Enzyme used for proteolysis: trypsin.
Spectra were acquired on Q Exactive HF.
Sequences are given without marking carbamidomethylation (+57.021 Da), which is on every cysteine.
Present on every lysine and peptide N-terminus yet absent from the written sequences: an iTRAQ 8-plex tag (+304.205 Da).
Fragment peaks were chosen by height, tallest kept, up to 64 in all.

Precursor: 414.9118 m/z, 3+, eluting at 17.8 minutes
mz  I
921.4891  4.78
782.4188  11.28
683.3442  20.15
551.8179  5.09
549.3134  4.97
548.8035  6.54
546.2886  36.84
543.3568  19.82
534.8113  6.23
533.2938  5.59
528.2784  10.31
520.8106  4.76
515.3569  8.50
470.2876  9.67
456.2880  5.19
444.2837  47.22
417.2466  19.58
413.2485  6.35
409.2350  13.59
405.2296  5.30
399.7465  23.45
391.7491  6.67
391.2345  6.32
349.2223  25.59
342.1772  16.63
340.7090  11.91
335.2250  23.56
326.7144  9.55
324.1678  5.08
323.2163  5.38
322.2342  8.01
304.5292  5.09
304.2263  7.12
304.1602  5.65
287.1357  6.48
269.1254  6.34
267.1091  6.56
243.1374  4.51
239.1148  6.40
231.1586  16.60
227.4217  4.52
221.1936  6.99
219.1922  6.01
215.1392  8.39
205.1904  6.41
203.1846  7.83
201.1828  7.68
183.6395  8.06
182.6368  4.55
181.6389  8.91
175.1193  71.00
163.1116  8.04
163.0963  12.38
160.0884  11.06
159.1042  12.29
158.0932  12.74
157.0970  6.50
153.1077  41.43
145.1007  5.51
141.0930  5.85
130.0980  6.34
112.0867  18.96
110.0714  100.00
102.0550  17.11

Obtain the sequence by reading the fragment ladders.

Neutral precursor mass: 1241.714 Da, from m/z 414.9118 at charge 3+.

y fragments, read from the C-terminus, starting with one water and one proton (19.018):
y1 175.1193: +156.1015 = R
y2 304.1602: +129.0409 = E
y3 417.2466: +113.0864 = L/I
y4 546.2886: +129.0420 = E
y5 683.3442: +137.0556 = H
y6 782.4188: +99.0746 = V
End of the y ladder to MH+: 460.30 = R with the terminal +304.21

The matched peptide is RVHELER, calculated mass 1241.715 Da. The steps do not tell L from I, so the letters chosen there are not shown by the ladders.

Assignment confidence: 0.99
Fragment annotation:
102.06: imm E
110.07: imm H
112.09: imm R-NH3
158.09: y1-NH3
175.12: y1
231.16: b1++
239.11: internal-HE-CO
267.11: internal-HE
287.14: y2-NH3
304.16: y2
340.71: b3-NH3++
342.18: y5++
349.22: b3++
405.23: b4-NH3++
409.24: parent-NH3+++
417.25: y3
470.29: b5++
528.28: y4-H2O
534.81: b6++
543.36: b2-NH3
546.29: y4
683.34: y5
782.42: y6